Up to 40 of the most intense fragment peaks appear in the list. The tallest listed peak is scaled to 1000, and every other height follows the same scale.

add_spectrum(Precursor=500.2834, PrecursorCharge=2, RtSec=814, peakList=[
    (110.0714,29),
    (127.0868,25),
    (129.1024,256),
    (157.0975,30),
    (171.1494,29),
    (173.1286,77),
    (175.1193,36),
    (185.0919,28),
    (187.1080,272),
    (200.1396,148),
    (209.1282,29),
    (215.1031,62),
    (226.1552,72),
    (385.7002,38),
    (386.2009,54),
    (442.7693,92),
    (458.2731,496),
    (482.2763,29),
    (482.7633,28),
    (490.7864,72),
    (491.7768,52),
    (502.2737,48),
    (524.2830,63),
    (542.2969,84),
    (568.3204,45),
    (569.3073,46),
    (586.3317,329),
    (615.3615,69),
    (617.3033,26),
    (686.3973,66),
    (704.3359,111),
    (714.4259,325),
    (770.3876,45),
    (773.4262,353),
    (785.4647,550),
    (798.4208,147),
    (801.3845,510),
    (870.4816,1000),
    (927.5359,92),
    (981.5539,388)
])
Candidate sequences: {"DVAKQPVSR": "99%"}
Mods: none; Molecular formula: C42H74N14O14; Calculated mass: 998.5509 Da; Matched intensity: 38%; Bonds covered: 6 of 8; Protein match: Regulatory-associated protein of mTOR (RPTOR, Q8N122); Location: 891-899; Species: Homo sapiens; Stretches of unproven order: P6-S8
Peak labels: 175.1193 y1, 458.2731 y4, 586.3317 y5, 714.4259 y6, 785.4647 y7, 442.7693 y8^2, 215.1031 b2, 542.2969 b5, 568.3204 y5-H2O, 569.3073 y5-NH3, 524.2830 b5-H2O, 187.1080 a2

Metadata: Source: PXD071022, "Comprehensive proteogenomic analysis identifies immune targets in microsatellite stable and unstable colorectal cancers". This sample is of Homo sapiens origin. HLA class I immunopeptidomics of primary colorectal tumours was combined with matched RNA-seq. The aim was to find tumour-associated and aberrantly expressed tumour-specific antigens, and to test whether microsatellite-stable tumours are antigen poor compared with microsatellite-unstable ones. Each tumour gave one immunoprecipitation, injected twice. Sample details: material: primary tumor tissue (colon); clinical group: colorectal adenocarcinoma; extract: HLA class I peptides (W6/32 immunoprecipitation). Take into account that no protease digestion was applied to these peptides. The data come from Orbitrap Ascend.